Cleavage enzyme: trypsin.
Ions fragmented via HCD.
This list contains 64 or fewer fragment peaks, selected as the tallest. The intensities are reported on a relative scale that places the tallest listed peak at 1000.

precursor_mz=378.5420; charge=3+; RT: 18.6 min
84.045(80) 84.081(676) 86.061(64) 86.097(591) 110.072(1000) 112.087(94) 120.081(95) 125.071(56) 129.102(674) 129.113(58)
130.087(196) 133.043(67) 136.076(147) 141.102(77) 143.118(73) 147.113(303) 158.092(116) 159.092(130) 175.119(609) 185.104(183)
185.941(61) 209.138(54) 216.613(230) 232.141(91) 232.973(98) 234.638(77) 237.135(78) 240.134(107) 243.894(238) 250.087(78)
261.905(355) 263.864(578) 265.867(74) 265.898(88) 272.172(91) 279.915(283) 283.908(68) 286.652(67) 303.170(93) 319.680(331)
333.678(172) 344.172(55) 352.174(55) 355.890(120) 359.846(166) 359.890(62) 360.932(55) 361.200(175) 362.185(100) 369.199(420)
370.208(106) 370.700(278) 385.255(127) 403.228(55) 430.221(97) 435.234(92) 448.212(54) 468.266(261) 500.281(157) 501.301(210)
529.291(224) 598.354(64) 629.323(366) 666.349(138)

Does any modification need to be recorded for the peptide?
Yes, the peptide carries carbamidomethylation on C3.

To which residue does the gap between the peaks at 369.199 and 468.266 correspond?
The peaks are 99.067 apart, matching valine (V) with residue mass 99.068.

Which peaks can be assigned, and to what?
175.119 is y1 +R | 232.141 is y2 +G | 369.199 is y3 +H | 185.104 is y3++ | 468.266 is y4 +V | 234.638 is y4++ | 303.170 is y5++ +H | 430.221 is b3 +RIC(+57.02) | 529.291 is b4 +V | 666.349 is b5 +H | 333.678 is b5++ | 158.092 is y1-NH3 | 352.174 is y3-NH3 | 129.113 is a1 | 86.097 is imm(L/I) | 110.072 is imm(H) | 112.087 is imm(R-NH3) | 133.043 is imm(C(cam))

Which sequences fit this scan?
RIC(+57.02)VHVHGR (near certain)

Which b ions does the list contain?
b3, b4 and b5.

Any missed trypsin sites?
Yes, 1: after R1.

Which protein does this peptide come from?
Kinesin family member 13B (Kif13b, A0A286YCV9), residues 1269 to 1277.